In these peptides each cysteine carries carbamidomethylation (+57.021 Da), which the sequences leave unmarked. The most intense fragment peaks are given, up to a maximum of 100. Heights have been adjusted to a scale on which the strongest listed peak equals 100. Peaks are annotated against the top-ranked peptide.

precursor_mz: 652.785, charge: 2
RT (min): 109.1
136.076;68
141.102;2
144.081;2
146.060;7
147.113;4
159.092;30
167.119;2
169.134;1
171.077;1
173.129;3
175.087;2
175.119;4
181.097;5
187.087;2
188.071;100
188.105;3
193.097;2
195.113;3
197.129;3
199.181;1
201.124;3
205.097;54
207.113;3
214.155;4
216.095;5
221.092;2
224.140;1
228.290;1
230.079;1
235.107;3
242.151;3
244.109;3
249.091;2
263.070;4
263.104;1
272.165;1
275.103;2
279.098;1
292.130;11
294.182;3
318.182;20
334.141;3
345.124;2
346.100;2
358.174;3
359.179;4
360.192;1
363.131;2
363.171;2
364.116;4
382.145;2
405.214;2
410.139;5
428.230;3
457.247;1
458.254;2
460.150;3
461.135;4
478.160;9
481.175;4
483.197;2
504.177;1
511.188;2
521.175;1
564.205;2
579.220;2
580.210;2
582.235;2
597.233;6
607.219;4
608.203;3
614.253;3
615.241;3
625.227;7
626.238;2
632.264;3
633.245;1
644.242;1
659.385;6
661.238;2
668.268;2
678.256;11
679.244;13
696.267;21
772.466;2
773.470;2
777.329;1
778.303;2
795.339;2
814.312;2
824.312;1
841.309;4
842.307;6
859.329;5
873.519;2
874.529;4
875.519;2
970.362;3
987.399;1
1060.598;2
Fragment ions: 205.097 [y1 +W] | 318.182 [y2 +L] | 216.095 [b2 +NT] | 363.131 [b3 +M[+15.9949]] | 478.160 [b4 +D] | 625.227 [b5 +F] | 696.267 [b6 +A] | 859.329 [b7 +Y] | 987.399 [b8 +Q] | 187.087 [y1-H2O] | 428.230 [y3-H2O] | 345.124 [b3-H2O] | 346.100 [b3-NH3] | 460.150 [b4-H2O] | 461.135 [b4-NH3] | 607.219 [b5-H2O] | 608.203 [b5-NH3] | 632.264 [b6-CH4SO] | 678.256 [b6-H2O] | 679.244 [b6-NH3] | 841.309 [b7-H2O] | 842.307 [b7-NH3] | 970.362 [b8-NH3] | 188.105 [a2] | 597.233 [a5] | 668.268 [a6] | 207.113 [int. AY-CO] | 214.155 [int. QL-CO] | 235.107 [int. AY] | 242.151 [int. QL] | 249.091 [int. TM[+15.9949]] | 263.070 [int. M[+15.9949]D] | 263.104 [int. DF] | 292.130 [int. YQ] | 334.141 [int. DFA] | 364.116 [int. TM[+15.9949]D] | 405.214 [int. YQL] | 410.139 [int. M[+15.9949]DF] | 481.175 [int. M[+15.9949]DFA] | 511.188 [int. TM[+15.9949]DF] | 136.076 [imm(Y)] | 159.092 [imm(W)]
Possible identities:
- NTM[+15.9949]DFAYQLW [high, 99%]
PTMs: oxidation on M3
Elemental formula: C60H81N13O18S
Bond coverage: 8 of 9
Cleavage: one end was not made by the enzyme

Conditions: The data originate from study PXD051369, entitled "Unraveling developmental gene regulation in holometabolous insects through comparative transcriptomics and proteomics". Sampled organism(s): Bombyx mori. Sample details: material: whole animal; time: egg, freshly laid (white); stage: egg. Digestion enzyme: trypsin. Spectra were recorded on Orbitrap Exploris 480 using HCD fragmentation.